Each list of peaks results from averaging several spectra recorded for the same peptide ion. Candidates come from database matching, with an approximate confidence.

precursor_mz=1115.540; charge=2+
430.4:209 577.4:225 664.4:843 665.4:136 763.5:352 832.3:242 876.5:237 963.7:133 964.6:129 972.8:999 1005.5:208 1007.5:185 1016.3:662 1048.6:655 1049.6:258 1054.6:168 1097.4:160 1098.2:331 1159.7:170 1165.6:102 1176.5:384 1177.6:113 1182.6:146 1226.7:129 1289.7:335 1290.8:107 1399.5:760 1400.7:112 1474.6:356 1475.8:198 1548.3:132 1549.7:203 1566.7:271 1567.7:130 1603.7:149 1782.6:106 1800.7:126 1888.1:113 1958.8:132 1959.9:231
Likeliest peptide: AQSPNEEGQLQGDIVSFSAPR
Probability correct: 99%
Could also be: none found
PTMs: none
Matched intensity: 73%
Backbone bonds with an ion: 14 of 20
Organism: Schizosaccharomyces pombe
Ion assignments:
430.4,y(4)
577.4,y(5)
664.4,y(6)
763.5,y(7)
876.5,y(8)
1048.6,y(10)
1176.5,y(11)
1289.7,y(12)
1474.6,y(14)
1603.7,y(15)
972.8,y(18)^2
1016.3,y(19)^2
1054.6,b(10)
1182.6,b(11)
1566.7,b(15)
1800.7,b(17)
1888.1,b(18)
1958.8,b(19)
1159.7,y(11)-17
963.7,y(18)-18^2
1165.6,b(11)-17
1549.7,b(15)-17
665.4,y(6) iso1
1049.6,y(10) iso1
1177.6,y(11) iso1
1290.8,y(12) iso1
1567.7,b(15) iso1

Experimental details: The sample is from Schizosaccharomyces pombe. Tandem mass spectra were obtained by CID. Expect fragment mass errors of up to 0.5 m/z.